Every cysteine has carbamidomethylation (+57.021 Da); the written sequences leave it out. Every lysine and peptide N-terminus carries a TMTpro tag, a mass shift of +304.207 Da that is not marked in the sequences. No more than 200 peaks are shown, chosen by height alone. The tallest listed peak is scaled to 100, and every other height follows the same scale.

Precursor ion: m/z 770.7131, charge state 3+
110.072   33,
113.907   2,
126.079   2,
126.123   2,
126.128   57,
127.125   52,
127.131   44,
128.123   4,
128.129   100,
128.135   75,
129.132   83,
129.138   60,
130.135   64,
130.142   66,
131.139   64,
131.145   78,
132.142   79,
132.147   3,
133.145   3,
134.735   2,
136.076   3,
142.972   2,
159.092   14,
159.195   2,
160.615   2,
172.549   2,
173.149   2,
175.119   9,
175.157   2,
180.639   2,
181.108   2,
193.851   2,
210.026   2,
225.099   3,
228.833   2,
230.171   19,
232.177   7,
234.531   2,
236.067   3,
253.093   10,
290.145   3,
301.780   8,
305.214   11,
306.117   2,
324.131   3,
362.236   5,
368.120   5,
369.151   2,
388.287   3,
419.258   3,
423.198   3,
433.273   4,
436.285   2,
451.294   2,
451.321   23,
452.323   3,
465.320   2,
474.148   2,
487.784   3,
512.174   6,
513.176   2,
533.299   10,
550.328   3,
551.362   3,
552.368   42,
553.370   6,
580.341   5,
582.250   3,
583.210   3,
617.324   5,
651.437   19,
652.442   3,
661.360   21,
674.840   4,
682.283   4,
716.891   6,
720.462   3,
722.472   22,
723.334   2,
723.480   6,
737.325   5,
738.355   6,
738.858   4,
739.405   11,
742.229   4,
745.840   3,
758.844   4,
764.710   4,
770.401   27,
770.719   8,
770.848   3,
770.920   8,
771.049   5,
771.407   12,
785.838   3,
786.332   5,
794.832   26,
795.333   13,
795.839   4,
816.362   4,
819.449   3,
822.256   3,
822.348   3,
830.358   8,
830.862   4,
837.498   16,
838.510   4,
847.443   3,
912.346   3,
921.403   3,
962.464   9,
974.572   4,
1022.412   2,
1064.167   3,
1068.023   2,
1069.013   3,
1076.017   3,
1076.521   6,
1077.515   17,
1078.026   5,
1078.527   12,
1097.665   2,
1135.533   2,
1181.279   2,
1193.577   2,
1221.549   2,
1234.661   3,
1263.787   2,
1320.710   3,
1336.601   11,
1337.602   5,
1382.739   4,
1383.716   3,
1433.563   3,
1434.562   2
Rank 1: GGNQWDDGSDHDAVTK - almost certain, 99%
Mods: only the fixed ones | Elemental formula: C85[13C]14H150N24[15N]4O35 | Share of listed intensity explained: 78% | Cleavages seen: 14 of 15 | Observed mass: 2309.117 Da
Peaks accounted for: 110.072 Imm-H, 126.123 reporter, 126.128 reporter, 127.125 reporter, 127.131 reporter, 128.123 reporter, 128.129 reporter, 128.135 reporter, 129.132 reporter, 129.138 reporter, 130.135 reporter, 130.142 reporter, 131.139 reporter, 131.145 reporter, 132.142 reporter, 132.147 reporter, 133.145 reporter, 159.092 Imm-W, 225.099 int DH-28, 253.093 int DH, 305.214 whole tag, 324.131 int HDA, 362.236 b1, 368.120 int DHD, 419.258 b2, 423.198 int HDAV, 451.321 y1, 452.323 y1 M+1, 487.784 y6(2+), 533.299 b3, 552.368 y2, 553.370 y2 M+1, 617.324 y9(2+), 651.437 y3, 652.442 y3 M+1, 661.360 b4, 674.840 y10(2+), 722.472 y4, 723.480 y4 M+1, 737.325 b11(2+), 764.710 parent-18(3+), 770.719 parent(3+), 771.049 parent(3+) M+1, 785.838 b12-18(2+), 794.832 b12(2+), 795.333 b12(2+) M+1, 795.839 b12(2+) M+2, 819.449 a5, 830.358 b13(2+), 830.862 b13(2+) M+1, 837.498 y5, 847.443 b5, 921.403 b15-18(2+), 962.464 b6, 974.572 y6, 1221.549 b9

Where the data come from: The sample under study is from Arabidopsis thaliana. Conditions of this sample: material: seedlings; medium: MS solid medium. Proteins were digested with trypsin. The spectra come from Q Exactive HF, and fragmentation was by HCD.